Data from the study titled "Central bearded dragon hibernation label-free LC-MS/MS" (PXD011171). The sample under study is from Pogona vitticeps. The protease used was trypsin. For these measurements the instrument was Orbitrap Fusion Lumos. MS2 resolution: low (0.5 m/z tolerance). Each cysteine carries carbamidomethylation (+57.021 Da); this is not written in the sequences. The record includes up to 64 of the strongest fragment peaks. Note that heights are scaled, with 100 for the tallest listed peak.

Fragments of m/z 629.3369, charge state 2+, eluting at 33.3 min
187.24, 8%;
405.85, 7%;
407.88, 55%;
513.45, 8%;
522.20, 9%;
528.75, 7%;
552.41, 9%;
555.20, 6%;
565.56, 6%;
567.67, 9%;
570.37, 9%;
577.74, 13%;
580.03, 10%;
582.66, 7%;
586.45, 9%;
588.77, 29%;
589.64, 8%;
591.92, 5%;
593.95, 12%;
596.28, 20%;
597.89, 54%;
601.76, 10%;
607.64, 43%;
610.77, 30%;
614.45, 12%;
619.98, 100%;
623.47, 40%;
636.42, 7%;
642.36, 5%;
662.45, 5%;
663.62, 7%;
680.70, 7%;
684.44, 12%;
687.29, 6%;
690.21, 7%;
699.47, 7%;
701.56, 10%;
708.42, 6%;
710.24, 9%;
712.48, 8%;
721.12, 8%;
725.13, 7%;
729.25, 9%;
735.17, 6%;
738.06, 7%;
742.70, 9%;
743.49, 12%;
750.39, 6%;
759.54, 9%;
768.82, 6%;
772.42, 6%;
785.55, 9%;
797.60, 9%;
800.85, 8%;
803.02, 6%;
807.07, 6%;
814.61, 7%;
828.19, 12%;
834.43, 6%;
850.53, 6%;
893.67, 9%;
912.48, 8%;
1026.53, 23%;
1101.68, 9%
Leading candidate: TINDLNAQRGR
Confidence: fairly confident, 95%
Lower-ranked matches: none close
PTMs: none
Calculated mass: 1256.6585 Da
Precursor mass error: +0.6 ppm
Cleavages seen: 4 of 10
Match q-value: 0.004
Species: Pogona vitticeps
Ion assignments:
187.24, 8% a(2);
405.85, 7% none;
407.88, 55% y(7)²⁺;
513.45, 8% none;
522.20, 9% none;
528.75, 7% none;
552.41, 9% none;
555.20, 6% none;
565.56, 6% none;
567.67, 9% none;
570.37, 9% none;
577.74, 13% none;
580.03, 10% none;
582.66, 7% none;
586.45, 9% none;
588.77, 29% none;
589.64, 8% none;
591.92, 5% none;
593.95, 12% none;
596.28, 20% none;
597.89, 54% none;
601.76, 10% none;
607.64, 43% none;
610.77, 30% none;
614.45, 12% none;
619.98, 100% precursor-H2O²⁺;
623.47, 40% none;
636.42, 7% none;
642.36, 5% none;
662.45, 5% none;
663.62, 7% none;
680.70, 7% none;
684.44, 12% y(6)-NH3;
687.29, 6% none;
690.21, 7% none;
699.47, 7% none;
701.56, 10% y(6);
708.42, 6% none;
710.24, 9% none;
712.48, 8% none;
721.12, 8% none;
725.13, 7% none;
729.25, 9% none;
735.17, 6% none;
738.06, 7% none;
742.70, 9% b(7);
743.49, 12% none;
750.39, 6% none;
759.54, 9% none;
768.82, 6% none;
772.42, 6% none;
785.55, 9% none;
797.60, 9% y(7)-NH3;
800.85, 8% none;
803.02, 6% none;
807.07, 6% none;
814.61, 7% y(7);
828.19, 12% none;
834.43, 6% none;
850.53, 6% none;
893.67, 9% none;
912.48, 8% none;
1026.53, 23% b(9);
1101.68, 9% none